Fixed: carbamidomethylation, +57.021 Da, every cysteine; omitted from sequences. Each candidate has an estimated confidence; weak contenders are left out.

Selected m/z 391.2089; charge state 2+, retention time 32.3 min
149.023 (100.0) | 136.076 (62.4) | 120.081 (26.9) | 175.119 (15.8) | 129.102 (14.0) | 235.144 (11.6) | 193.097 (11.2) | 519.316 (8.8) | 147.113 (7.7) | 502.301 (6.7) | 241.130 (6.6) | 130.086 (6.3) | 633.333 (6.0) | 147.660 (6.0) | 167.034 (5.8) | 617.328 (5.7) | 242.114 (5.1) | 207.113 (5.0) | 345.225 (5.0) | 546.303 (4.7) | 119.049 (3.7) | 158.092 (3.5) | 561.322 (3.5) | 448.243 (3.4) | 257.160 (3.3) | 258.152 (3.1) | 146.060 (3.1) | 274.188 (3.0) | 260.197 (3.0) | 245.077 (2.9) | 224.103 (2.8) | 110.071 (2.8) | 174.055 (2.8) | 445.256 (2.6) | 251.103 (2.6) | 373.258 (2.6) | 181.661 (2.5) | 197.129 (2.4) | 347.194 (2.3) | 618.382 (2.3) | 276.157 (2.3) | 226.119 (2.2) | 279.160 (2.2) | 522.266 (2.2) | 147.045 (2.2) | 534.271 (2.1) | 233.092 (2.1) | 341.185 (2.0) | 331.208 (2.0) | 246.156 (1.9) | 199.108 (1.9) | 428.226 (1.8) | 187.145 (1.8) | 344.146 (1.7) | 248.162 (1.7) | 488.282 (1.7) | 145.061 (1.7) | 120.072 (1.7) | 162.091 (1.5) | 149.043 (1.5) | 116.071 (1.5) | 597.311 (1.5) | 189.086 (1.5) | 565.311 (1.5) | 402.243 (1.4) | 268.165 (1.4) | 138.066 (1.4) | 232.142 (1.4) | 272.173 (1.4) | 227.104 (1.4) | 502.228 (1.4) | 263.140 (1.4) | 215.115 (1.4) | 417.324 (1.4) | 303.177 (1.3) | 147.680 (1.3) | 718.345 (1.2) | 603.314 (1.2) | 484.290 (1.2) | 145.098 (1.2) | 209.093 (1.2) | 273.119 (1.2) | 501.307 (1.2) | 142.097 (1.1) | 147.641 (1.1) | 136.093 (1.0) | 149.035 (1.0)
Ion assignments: y1-H2O+ at 129.10 | y1-NH3+ at 130.09 | imm Y at 136.08 | y1+ at 147.11 | a2+ at 193.10 | y2+ at 276.16 | y3+ at 347.19 | y4+ at 448.24 | y5+ at 561.32
Top hit: GYITAEK (confident)
Formula: C35H56N8O12
Monoisotopic mass: 780.4018 Da
Precursor mass error: +1.9 ppm
Bond coverage: 5 of 6
Source protein: Protein PafB (pafB, P9WIM1)
Protein positions: 21-27
Species: Mycobacterium tuberculosis
Neutral mass: 780.403 Da

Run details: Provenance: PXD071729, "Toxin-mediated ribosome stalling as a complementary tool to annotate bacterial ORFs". Source species: Mycobacterium tuberculosis H37Rv. The protein sample was treated with trypsin for digestion. Source instrument: Orbitrap Eclipse.